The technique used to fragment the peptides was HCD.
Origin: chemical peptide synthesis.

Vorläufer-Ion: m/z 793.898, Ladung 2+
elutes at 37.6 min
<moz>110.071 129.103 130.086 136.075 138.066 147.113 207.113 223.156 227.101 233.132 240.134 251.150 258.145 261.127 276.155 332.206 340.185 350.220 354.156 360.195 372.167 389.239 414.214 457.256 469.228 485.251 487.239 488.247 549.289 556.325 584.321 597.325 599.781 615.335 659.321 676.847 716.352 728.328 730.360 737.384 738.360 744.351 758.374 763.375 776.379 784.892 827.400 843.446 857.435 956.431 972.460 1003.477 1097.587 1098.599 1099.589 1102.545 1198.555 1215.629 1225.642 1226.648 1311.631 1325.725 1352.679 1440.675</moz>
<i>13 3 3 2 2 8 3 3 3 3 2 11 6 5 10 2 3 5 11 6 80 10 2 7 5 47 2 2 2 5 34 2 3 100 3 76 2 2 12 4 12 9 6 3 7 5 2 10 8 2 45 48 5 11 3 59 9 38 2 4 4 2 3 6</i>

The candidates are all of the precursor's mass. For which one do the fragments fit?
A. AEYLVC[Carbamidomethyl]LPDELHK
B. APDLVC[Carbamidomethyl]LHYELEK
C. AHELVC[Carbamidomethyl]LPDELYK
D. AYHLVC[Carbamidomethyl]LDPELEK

Answer D: AYHLVC[Carbamidomethyl]LDPELEK. Matched b and y ion counts: 3 for A, 8 for B, 3 for C and 22 for D.

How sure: very high
Fragment assignments:
147.113  y1
276.155  y2
389.239  y3
615.335  y5
730.360  y6
843.446  y7
1003.477  y8
1102.545  y9
1215.629  y10
1352.679  y11
676.847  y11^2
758.374  y12^2
372.167  b3
485.251  b4
584.321  b5
744.351  b6
857.435  b7
972.460  b8
1198.555  b10
599.781  b10^2
1311.631  b11
1440.675  b12
129.103  y1-H2O
130.086  y1-NH3
258.145  y2-H2O
597.325  y5-H2O
354.156  b3-H2O
207.113  a2
457.256  a4
556.325  a5
716.352  a6
784.892  prec-H2O^2
223.156  int(HL-CO)
227.101  int(PE)
251.150  int(HL)
340.185  int(PEL)
350.220  int(HLV)
414.214  int(YHL)
469.228  int(PELE)
110.071  imm. H
136.075  imm. Y